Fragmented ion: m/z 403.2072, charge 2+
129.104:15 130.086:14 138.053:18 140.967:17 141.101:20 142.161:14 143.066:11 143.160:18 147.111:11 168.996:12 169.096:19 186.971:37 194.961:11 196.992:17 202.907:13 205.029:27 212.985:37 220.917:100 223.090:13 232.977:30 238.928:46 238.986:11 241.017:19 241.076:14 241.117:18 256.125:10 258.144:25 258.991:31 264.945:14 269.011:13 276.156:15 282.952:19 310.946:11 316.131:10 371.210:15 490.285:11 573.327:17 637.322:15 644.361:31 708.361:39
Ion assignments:
y1 +K 147.111
y2 +E 276.156
y4 +TI 490.285
y5 +M[Oxidation] 637.322
y6 +A 708.361
b2 +PA 169.096
b3 +M[Oxidation] 316.131
y1-NH3 130.086
y2-H2O 258.144
y6-CH4SO 644.361
a2 141.101
precursor-CH4SO++ 371.210
Putative peptide: PAM[Oxidation]TIEK [high]
Modifications: oxidation on M3; Monoisotopic mass: 804.4051 Da; Precursor error: -6.6 ppm; Intensity explained: 27%; Measured neutral mass: 804.400 Da; Residues whose order the peaks leave open: T4-I5

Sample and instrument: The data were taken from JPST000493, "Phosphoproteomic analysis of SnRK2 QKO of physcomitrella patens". Sample details: organism: Physcomitrella patens. Protease: trypsin. The instrument used was TripleTOF 5600.